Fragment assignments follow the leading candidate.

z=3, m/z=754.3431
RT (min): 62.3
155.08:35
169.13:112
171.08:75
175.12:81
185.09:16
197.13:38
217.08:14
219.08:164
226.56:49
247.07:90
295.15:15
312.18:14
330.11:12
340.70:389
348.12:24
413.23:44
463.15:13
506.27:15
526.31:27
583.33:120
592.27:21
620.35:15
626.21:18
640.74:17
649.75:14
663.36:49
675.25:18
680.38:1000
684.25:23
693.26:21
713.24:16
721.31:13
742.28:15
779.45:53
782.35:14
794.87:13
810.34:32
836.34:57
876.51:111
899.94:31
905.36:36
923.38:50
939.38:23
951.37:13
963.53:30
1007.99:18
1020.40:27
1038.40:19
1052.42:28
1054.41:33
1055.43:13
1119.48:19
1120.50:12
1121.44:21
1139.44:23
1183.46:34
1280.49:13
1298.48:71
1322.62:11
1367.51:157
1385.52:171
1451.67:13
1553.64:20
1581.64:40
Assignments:
  175.12 y(1) +R
  312.18 y(2) +H
  413.23 y(3) +T
  526.31 y(4) +L
  583.33 y(5) +G
  680.38 y(6) +P
  340.70 y(6)²⁺
  779.45 y(7) +V
  876.51 y(8) +P
  963.53 y(9) +S
  1322.62 y(12) +DED
  1451.67 y(13) +E
  794.87 y(14)²⁺ +H
  899.94 y(16)²⁺ +PL
  1007.99 y(18)²⁺ +TD
  247.07 b(2) +DM
  348.12 b(3) +T
  463.15 b(4) +D
  810.34 b(7) +PLH
  939.38 b(8) +E
  1054.41 b(9) +D
  1183.46 b(10) +E
  1298.48 b(11) +D
  649.75 b(11)²⁺
  1385.52 b(12) +S
  693.26 b(12)²⁺
  1581.64 b(14) +PV
  295.15 y(2)-NH3
  663.36 y(6)-NH3
  330.11 b(3)-H2O
  1280.49 b(11)-H2O
  640.74 b(11)-H2O²⁺
  1367.51 b(12)-H2O
  684.25 b(12)-H2O²⁺
  219.08 a(2)
  782.35 a(7)
  1553.64 a(14)
  155.08 int(PG)
  169.13 int(PV-CO)
  185.09 int(SP)
  197.13 int(PV)
  217.08 int(TD)
  506.27 int(PGLTH)
  592.27 int(PLHED)
  721.31 int(PLHEDE)
Leading candidate: DMTDPLHEDEDSPVPGLTHR
Reliability: 99%
Formula: C94H145N27O36S
Calculated mass: 2260.0066 Da
Bonds covered: 17 of 19
Source protein: L-lysine 2,3-aminomutase (Ferpe_0541, H9UAY6)
Specificity: one end was not made by the enzyme
Order not shown by the fragments: D1-M2, P5-L6

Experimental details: Organism(s): Fervidobacterium pennivorans DSM 9078. The digest was prepared with trypsin. Instrument of acquisition: Orbitrap Exploris 480.